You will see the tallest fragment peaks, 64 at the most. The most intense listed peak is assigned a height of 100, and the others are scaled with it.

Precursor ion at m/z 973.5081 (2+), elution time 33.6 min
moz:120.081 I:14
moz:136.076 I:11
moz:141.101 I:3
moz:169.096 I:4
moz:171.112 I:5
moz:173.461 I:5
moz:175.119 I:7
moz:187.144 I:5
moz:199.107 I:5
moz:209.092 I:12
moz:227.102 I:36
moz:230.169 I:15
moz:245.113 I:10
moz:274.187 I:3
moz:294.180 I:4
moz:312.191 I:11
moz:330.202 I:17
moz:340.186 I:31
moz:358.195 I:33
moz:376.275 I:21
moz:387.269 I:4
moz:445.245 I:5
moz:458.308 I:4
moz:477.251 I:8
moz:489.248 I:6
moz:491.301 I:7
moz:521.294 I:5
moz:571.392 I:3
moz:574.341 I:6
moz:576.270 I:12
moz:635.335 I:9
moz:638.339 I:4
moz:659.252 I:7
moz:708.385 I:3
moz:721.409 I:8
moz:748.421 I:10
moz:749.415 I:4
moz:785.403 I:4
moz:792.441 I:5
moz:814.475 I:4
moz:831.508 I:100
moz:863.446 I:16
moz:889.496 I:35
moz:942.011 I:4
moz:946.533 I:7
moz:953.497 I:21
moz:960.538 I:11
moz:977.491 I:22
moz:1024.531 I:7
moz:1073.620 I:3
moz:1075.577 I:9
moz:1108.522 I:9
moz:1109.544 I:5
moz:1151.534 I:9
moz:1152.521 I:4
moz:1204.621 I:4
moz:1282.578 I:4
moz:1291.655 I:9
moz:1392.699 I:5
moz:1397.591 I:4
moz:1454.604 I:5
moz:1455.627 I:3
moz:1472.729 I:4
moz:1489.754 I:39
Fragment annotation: 175.119 = y1 +R, 274.187 = y2 +V, 387.269 = y3 +I, 458.308 = y4 +A, 571.392 = y5 +L, 831.508 = y7 +PY, 946.533 = y8 +D, 1075.577 = y9 +E, 1204.621 = y10 +E, 1291.655 = y11 +S, 1392.699 = y12 +T, 1489.754 = y13 +P, 245.113 = b2 +(ac)-TT, 358.195 = b3 +I, 814.475 = y7-NH3, 1472.729 = y13-NH3, 227.102 = b2-H2O, 340.186 = b3-H2O, 330.202 = a3, 171.112 = internal PT-CO, 199.107 = internal PT, 445.245 = internal PYLA, 659.252 = internal PTSEED, 136.076 = Y immonium
Top candidate: (ac)-TTIVPTSEEDPYLAIVR
Probability correct: 99%
Could also be: n/a
Modified residues: acetylation on the N-terminus; Calculated monoisotopic mass: 1945.0044 Da; Precursor mass error: -1.4 ppm

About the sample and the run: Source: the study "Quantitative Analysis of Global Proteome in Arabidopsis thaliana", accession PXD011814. Sampled organism(s): Arabidopsis thaliana. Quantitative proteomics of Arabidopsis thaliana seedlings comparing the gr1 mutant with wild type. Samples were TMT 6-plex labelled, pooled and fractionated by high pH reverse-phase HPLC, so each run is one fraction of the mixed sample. Recorded for this sample: material: seedling. Protein digestion was performed with trypsin. Measured on Q Exactive (HCD).